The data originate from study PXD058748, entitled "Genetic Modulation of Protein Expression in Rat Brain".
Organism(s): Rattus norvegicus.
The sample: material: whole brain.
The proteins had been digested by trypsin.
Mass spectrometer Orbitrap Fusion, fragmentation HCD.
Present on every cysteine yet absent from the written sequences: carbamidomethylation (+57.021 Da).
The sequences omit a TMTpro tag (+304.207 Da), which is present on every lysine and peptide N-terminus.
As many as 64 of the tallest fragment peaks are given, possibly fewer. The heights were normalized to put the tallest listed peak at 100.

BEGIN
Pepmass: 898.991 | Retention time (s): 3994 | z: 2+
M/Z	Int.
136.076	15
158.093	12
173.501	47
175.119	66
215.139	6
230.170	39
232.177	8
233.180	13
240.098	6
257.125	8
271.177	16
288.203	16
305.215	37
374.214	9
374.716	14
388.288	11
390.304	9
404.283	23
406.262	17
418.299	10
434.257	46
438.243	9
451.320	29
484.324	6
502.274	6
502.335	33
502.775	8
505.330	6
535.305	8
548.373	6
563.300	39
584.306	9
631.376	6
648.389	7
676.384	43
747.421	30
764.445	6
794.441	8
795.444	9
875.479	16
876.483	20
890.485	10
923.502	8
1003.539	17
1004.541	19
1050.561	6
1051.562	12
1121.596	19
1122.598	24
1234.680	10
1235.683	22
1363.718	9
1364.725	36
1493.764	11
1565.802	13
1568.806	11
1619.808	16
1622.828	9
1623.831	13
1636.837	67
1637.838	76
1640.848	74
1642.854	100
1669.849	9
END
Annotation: 175.119 is y1 | 288.203 is y2 | 502.335 is y4 | 631.376 is y5 | 794.441 is y6 | 1050.561 is y8 | 1121.596 is y9 | 1234.680 is y10 | 1363.718 is y11 | 434.257 is b1 | 563.300 is b2 | 676.384 is b3 | 747.421 is b4 | 875.479 is b5 | 1003.539 is b6 | 158.093 is y1-NH3 | 271.177 is y2-NH3 | 484.324 is y4-H2O | 406.262 is a1 | 535.305 is a2 | 648.389 is a3 | 136.076 is immonium Y | 305.215 is intact tag | 1004.541 is b6 iso1 | 1122.598 is y9 iso1
Call: EELAQQYETILR
Probability correct: 99%
Modified residues: only the fixed ones; Calculated monoisotopic mass: 1795.9641 Da; Explained intensity: 40%; Cleavages seen: 10 of 11; From protein: Synaptic vesicle glycoprotein 2A (Sv2a, Q02563); Residues: 146-157; Order not fixed by the main ion series: T9-I10